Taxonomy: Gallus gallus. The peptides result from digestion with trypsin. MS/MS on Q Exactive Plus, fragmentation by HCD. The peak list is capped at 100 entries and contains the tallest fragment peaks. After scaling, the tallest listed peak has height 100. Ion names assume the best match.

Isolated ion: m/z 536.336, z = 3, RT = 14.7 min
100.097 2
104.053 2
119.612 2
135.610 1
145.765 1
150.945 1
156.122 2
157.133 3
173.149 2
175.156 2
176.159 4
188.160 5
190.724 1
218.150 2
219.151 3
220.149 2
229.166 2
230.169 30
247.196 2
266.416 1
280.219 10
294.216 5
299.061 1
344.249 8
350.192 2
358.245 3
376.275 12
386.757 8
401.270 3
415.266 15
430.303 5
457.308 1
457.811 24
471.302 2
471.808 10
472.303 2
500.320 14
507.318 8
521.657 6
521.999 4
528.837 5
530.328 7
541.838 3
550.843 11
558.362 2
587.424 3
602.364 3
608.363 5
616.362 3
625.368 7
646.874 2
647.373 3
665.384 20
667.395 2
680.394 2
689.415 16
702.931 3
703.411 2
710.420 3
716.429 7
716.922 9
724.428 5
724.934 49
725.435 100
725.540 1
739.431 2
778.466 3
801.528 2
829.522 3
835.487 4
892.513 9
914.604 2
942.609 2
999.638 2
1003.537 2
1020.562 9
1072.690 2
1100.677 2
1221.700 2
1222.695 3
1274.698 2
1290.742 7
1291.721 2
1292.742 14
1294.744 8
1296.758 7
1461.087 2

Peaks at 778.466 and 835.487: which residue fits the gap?
Gap 57.021: glycine (G), residue mass 57.021.

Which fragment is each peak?
ion	m/z
y1 +K(tmt)	376.275
y2 +M	507.318
y3 +T	608.363
y4 +G	665.384
y5 +L	778.466
y6 +G	835.487
y7 +G	892.513
y8 +Q	1020.562
b1 +(tmt)-K(tmt)	587.424
b1(2+)	294.216
b2(2+) +Q	358.245
b3(2+) +G	386.757
b4 +G	829.522
b4(2+)	415.266
b5 +L	942.609
b5(2+)	471.808
b6 +G	999.638
b6(2+)	500.320
b7 +T	1100.677
b7(2+)	550.843
b8(2+) +M	616.362
y4-H2O	647.373
y8-NH3	1003.537
b7-H2O(2+)	541.838
a4	801.528
a7	1072.690
precursor-H2O(3+)	530.328
imm(M)	104.053
tag ion	230.169

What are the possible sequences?
(tmt)-K(tmt)QGGLGTMK(tmt)
Confidence: 99%
Could also be: none

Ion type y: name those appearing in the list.
y1, y2, y3, y4, y5, y6, y7 and y8.